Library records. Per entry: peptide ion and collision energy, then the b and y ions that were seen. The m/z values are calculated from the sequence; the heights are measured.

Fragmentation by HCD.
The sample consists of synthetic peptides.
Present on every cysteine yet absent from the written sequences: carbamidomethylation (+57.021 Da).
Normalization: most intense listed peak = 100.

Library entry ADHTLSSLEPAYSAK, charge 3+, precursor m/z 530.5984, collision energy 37
-----
147.113:13 (y1)
187.071:1 (b2)
218.150:12 (y2)
270.145:3 (y5++)
305.182:33 (y3)
318.671:40 (y6++)
324.130:17 (b3)
425.178:26 (b4)
468.245:33 (y4)
538.262:21 (b5)
539.282:35 (y5)
625.294:12 (b6)
636.335:100 (y6)
712.326:16 (b7)
765.378:9 (y7)
825.410:5 (b8)
954.453:2 (b9)
-----

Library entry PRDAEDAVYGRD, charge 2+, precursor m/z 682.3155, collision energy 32
-----
254.161:31 (b2)
347.167:6 (y3)
369.188:14 (b3)
510.231:14 (y4)
569.268:16 (b5)
615.797:49 (b11++)
633.789:11 (y11++)
680.336:100 (y6)
684.295:88 (b6)
755.332:16 (b7)
795.363:18 (y7)
854.400:28 (b8)
924.406:8 (y8)
995.443:21 (y9)
1017.464:14 (b9)
1074.485:5 (b10)
1110.470:33 (y10)
-----

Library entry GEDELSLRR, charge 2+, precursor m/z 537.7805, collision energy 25
-----
175.119:23 (y1)
187.071:8 (b2)
266.172:1 (y4++)
302.098:6 (b3)
322.714:21 (y5++)
331.220:1 (y2)
387.235:100 (y6++)
431.141:7 (b4)
444.304:2 (y3)
444.749:61 (y7++)
531.336:5 (y4)
544.225:4 (b5)
631.257:1 (b6)
644.420:2 (y5)
900.442:20 (b8)
-----

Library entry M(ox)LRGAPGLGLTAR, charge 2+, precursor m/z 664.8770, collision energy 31
-----
175.119:87 (y1)
246.156:8 (y2)
261.127:15 (b2)
347.204:7 (y3)
406.726:5 (b8++)
417.228:18 (b3)
435.237:7 (b9++)
517.309:15 (y5)
534.817:6 (y11++)
542.303:11 (b11++)
545.286:14 (b5)
591.359:18 (y12++)
642.339:18 (b6)
687.415:6 (y7)
699.361:6 (b7)
784.468:100 (y8)
812.445:16 (b8)
855.505:17 (y9)
869.466:28 (b9)
912.526:67 (y10)
982.550:18 (b10)
1083.598:9 (b11)
1154.635:18 (b12)
-----

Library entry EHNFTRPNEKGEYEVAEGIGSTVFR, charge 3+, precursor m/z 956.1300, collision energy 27
-----
267.109:33 (b2)
666.357:67 (y6)
720.337:33 (b12++)
779.441:17 (y7)
801.868:33 (b13++)
836.462:83 (y8)
866.390:50 (b14++)
915.924:67 (b15++)
951.442:67 (b16++)
965.505:67 (y9)
1015.964:67 (b17++)
1036.542:100 (y10)
1101.016:33 (b19++)
1135.611:50 (y11)
1243.619:17 (y22++)
1264.653:33 (y12)
1300.641:33 (y23++)
-----

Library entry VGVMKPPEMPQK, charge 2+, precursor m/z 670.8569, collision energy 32
-----
147.113:7 (y1)
157.097:4 (b2)
256.166:38 (b3)
275.171:2 (y2)
372.224:23 (y3)
387.206:7 (b4)
413.710:7 (y7++)
477.758:3 (y8++)
485.248:2 (b9++)
503.265:8 (y4)
515.301:4 (b5)
543.278:2 (y9++)
612.354:2 (b6)
621.323:6 (y11++)
632.307:2 (y5)
729.360:9 (y6)
826.413:100 (y7)
838.449:3 (b8)
954.508:12 (y8)
969.490:10 (b9)
1085.548:8 (y9)
1194.601:2 (b11)
1241.638:1 (y11)
-----

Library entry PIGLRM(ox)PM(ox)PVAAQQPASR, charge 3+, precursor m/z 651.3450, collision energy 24
-----
211.144:22 (b2)
268.166:4 (b3)
342.697:1 (b6++)
343.683:1 (y6++)
381.250:3 (b4)
391.223:1 (b7++)
430.241:14 (y4)
464.741:52 (b8++)
512.780:18 (y10++)
558.299:8 (y5)
562.801:43 (b10++)
598.320:18 (b11++)
633.839:11 (b12++)
684.386:3 (b6)
686.358:12 (y6)
697.868:5 (b13++)
757.395:21 (y7)
761.897:10 (b14++)
786.393:8 (y14++)
828.432:44 (y8)
842.935:3 (y15++)
871.445:100 (y16++)
927.501:2 (y9)
927.987:12 (y17++)
928.474:23 (b8)
1024.553:29 (y10)
-----